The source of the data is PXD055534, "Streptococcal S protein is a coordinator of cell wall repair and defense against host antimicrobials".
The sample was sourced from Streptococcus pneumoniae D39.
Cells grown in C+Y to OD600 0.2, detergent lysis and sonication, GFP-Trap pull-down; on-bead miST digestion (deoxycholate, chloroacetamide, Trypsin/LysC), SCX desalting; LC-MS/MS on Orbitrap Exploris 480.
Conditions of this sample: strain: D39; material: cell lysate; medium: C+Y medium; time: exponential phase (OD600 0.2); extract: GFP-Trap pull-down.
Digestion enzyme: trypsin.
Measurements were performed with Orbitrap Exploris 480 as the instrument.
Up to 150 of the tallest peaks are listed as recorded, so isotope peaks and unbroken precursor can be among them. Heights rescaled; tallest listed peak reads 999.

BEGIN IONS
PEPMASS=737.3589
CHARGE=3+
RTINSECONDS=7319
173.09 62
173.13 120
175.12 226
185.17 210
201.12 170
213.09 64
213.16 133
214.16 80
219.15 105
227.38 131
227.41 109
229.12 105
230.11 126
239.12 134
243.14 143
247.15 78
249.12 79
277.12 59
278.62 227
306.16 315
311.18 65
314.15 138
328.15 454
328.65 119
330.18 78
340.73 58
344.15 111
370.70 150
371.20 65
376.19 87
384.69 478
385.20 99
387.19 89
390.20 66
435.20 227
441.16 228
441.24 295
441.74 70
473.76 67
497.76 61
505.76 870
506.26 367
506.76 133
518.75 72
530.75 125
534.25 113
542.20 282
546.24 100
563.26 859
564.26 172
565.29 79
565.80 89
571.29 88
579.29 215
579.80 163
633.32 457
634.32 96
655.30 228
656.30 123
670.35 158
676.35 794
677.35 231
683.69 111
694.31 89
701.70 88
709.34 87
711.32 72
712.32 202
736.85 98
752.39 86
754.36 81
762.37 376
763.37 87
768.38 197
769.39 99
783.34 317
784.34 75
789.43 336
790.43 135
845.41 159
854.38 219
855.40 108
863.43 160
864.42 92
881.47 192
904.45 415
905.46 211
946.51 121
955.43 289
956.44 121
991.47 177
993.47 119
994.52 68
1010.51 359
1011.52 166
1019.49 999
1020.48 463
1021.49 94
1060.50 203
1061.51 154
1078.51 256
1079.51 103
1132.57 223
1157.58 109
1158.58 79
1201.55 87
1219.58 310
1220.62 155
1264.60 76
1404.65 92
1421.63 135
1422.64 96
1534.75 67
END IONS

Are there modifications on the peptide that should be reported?
None.

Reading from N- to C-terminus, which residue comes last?
Arginine (R).

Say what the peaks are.
y1 175.12; y2 306.16; y3 435.20; y4 563.26; y5 676.35; y6 789.43; y7 904.45; y8 1019.49; y9 1132.57; y10 1219.58; b3 387.19; b4 534.25; b5 633.32; b6 762.37; b7 863.43; b8 991.47; b9 1078.51; b12 1421.63; b12(2+) 711.32; b13 1534.75; y4-NH3 546.24; b7-H2O 845.41; b9-H2O 1060.50; b9-H2O(2+) 530.75; a4 506.26; int(SL-CO) 173.13; int(SL) 201.12; int(FV-CO) 219.15; int(VE) 229.12; int(TQ) 230.11; int(FV) 247.15; int(EF-CO) 249.12; int(EF) 277.12; int(LDD) 344.15; int(IQE) 371.20; int(EFV) 376.19; y4 13C 564.26; b5 13C 634.32; y5 13C 677.35; b6 13C 763.37; b7 13C 864.42; y8 13C 1020.48; y8 13C2 1021.49; b9-H2O 13C 1061.51; b9 13C 1079.51; b12 13C 1422.64

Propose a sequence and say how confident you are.
KEEFVETQSLDDLIQEMR (confidence 0.99)

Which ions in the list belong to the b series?
b3, b4, b5, b6, b7, b8, b9, b12 and b13.

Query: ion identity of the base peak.
The ion observed at m/z 1019.49 is y8. It represents the last 8 residues (DDLIQEMR), charge 1+.

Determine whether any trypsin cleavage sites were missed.
The chain stayed uncut after K1, which makes 1.

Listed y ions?
y1, y2, y3, y4, y5, y6, y7, y8, y9 and y10.